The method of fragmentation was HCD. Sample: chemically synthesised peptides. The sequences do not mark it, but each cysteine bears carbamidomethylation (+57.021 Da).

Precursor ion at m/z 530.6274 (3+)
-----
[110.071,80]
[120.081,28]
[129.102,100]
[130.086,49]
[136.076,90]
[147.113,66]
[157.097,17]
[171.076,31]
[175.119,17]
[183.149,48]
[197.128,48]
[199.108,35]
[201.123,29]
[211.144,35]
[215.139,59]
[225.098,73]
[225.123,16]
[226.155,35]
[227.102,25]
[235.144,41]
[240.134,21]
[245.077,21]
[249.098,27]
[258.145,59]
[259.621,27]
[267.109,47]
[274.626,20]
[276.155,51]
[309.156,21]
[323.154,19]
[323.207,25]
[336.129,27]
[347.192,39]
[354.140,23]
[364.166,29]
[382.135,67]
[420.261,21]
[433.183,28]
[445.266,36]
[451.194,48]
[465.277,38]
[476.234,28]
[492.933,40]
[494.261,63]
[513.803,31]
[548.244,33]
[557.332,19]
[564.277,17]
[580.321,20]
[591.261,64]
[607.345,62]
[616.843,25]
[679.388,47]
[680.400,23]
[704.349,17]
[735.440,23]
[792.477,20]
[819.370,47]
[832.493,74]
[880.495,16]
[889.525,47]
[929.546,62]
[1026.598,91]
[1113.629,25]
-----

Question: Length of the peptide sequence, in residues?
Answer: A total of 14 residues.

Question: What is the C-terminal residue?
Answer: Lysine, i.e. K.

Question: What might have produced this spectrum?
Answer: {"IPEHSPPPKLFAEK": "99%"}

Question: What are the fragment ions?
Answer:
147.113,y1
276.155,y2
347.192,y3
494.261,y4
607.345,y5
735.440,y6
832.493,y7
929.546,y8
465.277,y8++
1026.598,y9
513.803,y9++
1113.629,y10
492.933,y13+++
211.144,b2
564.277,b5
129.102,y1-H2O
130.086,y1-NH3
258.145,y2-H2O
616.843,y11-H2O++
183.149,a2
323.207,internal PPK
336.129,internal EHS-H2O
354.140,internal EHS
420.261,internal PPPK
451.194,internal PEHS
548.244,internal PEHSP
110.071,immonium H
120.081,immonium F